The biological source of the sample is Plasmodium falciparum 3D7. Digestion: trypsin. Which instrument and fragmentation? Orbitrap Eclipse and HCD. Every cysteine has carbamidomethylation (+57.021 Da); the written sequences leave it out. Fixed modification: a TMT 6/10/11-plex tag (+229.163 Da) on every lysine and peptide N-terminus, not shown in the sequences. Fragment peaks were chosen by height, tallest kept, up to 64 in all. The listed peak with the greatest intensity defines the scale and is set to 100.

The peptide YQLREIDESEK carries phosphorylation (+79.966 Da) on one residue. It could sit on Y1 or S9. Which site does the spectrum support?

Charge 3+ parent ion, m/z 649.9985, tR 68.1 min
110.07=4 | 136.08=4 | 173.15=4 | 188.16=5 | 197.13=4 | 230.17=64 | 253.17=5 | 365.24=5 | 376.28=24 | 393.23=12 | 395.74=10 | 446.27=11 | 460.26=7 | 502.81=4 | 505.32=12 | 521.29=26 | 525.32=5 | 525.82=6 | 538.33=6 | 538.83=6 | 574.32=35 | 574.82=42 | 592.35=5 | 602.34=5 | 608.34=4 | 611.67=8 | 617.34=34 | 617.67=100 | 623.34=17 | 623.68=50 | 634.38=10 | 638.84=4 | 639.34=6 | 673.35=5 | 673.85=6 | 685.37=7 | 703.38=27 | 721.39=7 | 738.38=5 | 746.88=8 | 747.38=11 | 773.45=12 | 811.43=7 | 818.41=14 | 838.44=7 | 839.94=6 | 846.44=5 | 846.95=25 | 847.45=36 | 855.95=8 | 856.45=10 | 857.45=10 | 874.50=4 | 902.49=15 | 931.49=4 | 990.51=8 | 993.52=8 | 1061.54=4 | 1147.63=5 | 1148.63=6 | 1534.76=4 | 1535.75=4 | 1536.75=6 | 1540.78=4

With the modification on S9 there is a fit to b(1)+ at 393.23, b(2)+ at 521.29 and b(7)++ at 574.32; with it on Y1 there is not. The modification sits at S9, so the peptide is YQLREIDES[Phospho]EK.

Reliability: secure
Peak identities: imm. Y at 136.08, tag ion at 230.17, y(2)++ at 253.17, a(1)+ at 365.24, y(1)+ at 376.28, b(1)+ at 393.23, b(4)++ at 395.74, b(5)++ at 460.26, y(2)+ at 505.32, b(2)+ at 521.29, b(7)++ at 574.32, b(7)++ 13C at 574.82, p-H3PO4+++ at 617.34, b(3)+ at 634.38, b(8)++ at 638.84, b(8)++ 13C at 639.34, b(9)-H3PO4++ at 673.35, b(9)-H3PO4++ 13C at 673.85, y(4)-H3PO4+ at 703.38, b(4)-NH3+ at 773.45, y(5)-H3PO4+ at 818.41, b(5)-NH3+ at 902.49, y(6)-H3PO4+ at 931.49, b(7)+ at 1147.63, b(7)+ 13C at 1148.63